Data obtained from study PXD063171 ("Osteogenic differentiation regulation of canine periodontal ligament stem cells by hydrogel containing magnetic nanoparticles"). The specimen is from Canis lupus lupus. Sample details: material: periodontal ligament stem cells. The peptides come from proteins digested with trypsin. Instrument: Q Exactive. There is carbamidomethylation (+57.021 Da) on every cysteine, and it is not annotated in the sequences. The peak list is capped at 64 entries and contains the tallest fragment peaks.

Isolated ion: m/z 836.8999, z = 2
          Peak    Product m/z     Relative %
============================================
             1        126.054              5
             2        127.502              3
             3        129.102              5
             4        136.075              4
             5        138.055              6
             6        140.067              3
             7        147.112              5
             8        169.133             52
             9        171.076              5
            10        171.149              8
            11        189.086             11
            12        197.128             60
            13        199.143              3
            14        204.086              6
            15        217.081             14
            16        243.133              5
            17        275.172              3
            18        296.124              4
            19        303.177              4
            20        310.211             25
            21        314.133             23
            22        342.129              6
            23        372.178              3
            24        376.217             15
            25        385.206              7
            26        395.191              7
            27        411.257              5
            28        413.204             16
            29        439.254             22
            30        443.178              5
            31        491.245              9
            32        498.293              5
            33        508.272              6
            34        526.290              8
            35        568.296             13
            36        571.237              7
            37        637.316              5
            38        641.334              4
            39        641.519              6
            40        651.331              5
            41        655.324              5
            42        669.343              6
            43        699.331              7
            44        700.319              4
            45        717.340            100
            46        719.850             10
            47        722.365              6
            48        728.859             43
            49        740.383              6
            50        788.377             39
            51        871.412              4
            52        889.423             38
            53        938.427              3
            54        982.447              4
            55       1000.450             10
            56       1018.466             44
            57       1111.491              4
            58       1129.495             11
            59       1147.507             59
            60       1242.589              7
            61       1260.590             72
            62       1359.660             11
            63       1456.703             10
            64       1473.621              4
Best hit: SEPVLEETAPEDTQK [99%]
PTMs: none
Formula: C70H113N17O30
Precursor mass error: +0.8 ppm
Explained intensity: 89%
What each peak is: [(147.112, "y1 +K"), (275.172, "y2 +Q"), (376.217, "y3 +T"), (491.245, "y4 +D"), (717.340, "y6 +PE"), (788.377, "y7 +A"), (889.423, "y8 +T"), (1018.466, "y9 +E"), (1147.507, "y10 +E"), (1260.590, "y11 +L"), (1359.660, "y12 +V"), (1456.703, "y13 +P"), (728.859, "y13²⁺"), (217.081, "b2 +SE"), (314.133, "b3 +P"), (413.204, "b4 +V"), (526.290, "b5 +L"), (655.324, "b6 +E"), (129.102, "y1-H2O"), (699.331, "y6-H2O"), (700.319, "y6-NH3"), (871.412, "y8-H2O"), (1000.450, "y9-H2O"), (1129.495, "y10-H2O"), (1242.589, "y11-H2O"), (719.850, "y13-H2O²⁺"), (296.124, "b3-H2O"), (395.191, "b4-H2O"), (508.272, "b5-H2O"), (637.316, "b6-H2O"), (189.086, "a2"), (385.206, "a4"), (498.293, "a5"), (169.133, "PV-CO internal"), (197.128, "PV internal"), (243.133, "LE internal"), (310.211, "PVL internal"), (342.129, "PED internal"), (372.178, "LEE internal"), (439.254, "EPVL internal"), (443.178, "PEDT internal"), (568.296, "PVLEE internal"), (571.237, "PEDTQ internal"), (669.343, "PVLEET internal")]